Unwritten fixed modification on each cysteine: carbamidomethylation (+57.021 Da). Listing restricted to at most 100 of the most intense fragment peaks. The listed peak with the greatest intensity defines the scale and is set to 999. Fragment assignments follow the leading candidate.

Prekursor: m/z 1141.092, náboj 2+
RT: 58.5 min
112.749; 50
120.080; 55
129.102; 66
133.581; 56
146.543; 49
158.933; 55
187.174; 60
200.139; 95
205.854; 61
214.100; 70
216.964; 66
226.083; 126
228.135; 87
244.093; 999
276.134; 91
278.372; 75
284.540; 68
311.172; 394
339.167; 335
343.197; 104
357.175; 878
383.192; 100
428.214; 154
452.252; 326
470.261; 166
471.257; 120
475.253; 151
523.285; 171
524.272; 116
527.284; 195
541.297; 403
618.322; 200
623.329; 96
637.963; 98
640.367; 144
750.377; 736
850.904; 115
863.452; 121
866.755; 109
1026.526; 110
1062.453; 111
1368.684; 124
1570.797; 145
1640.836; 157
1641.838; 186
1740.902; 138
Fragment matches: {"475.253": "y4", "750.377": "y6", "863.452": "y7", "1026.526": "y8", "1368.684": "y11", "1570.797": "y13", "1641.838": "y14", "1740.902": "y15", "244.093": "b2", "357.175": "b3", "470.261": "b4", "541.297": "b5", "640.367": "b6", "343.197": "y3-NH3", "226.083": "b2-H2O", "339.167": "b3-H2O", "452.252": "b4-H2O", "523.285": "b5-H2O", "524.272": "b5-NH3", "623.329": "b6-NH3", "200.139": "int NI-CO", "228.135": "int NI", "276.134": "int FQ", "471.257": "int QDKV", "120.080": "immonium F"}
Assignment: ENIIAVATTNN(deam)LYIFQDKVN (confidence 55%); or ENIIAVATTN(deam)NLYIFQDKVN (confidence 45%)
Localization is not certain.
Source protein: Serine/threonine-protein phosphatase 2A 55 kDa regulatory subunit B alpha isoform (PPP2R2A, P63151)
Taxon: Homo sapiens
Precursor neutral mass: 2280.169 Da

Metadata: The biological source of the sample is Homo sapiens. Frag. method: HCD.